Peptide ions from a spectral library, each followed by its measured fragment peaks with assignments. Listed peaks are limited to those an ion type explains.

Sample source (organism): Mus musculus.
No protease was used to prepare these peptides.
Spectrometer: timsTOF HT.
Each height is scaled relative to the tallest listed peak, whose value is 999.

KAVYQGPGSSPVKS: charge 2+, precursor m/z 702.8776
- 430.264|255 y4
- 479.244|369 b10-H2O++
- 536.776|999 b11++
- 586.304|408 b12++
- 590.338|346 b5
- 647.350|542 b6
- 693.878|300 p-H2O++
- 694.362|137 p-NH3++
- 758.406|235 y8
- 926.441|176 y10-NH3
- 943.476|333 y10
- 957.485|480 b10-H2O
- 975.494|748 b10
- 1088.557|304 y11-H2O
- 1106.553|209 y11
- 1171.605|506 b12
- 1205.623|405 y12
How sure: 99%

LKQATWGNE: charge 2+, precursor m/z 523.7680
- 245.079|417 y2-NH3
- 319.128|338 y3
- 370.245|999 b3
- 450.233|336 b8++
- 505.205|422 y4
- 514.771|233 p-H2O++
- 606.251|718 y5
- 677.292|268 y6
- 710.394|341 b6-H2O
- 728.413|727 b6
- 785.422|297 b7
- 805.350|287 y7
- 899.485|312 b8
- 933.440|303 y8
How sure: 99%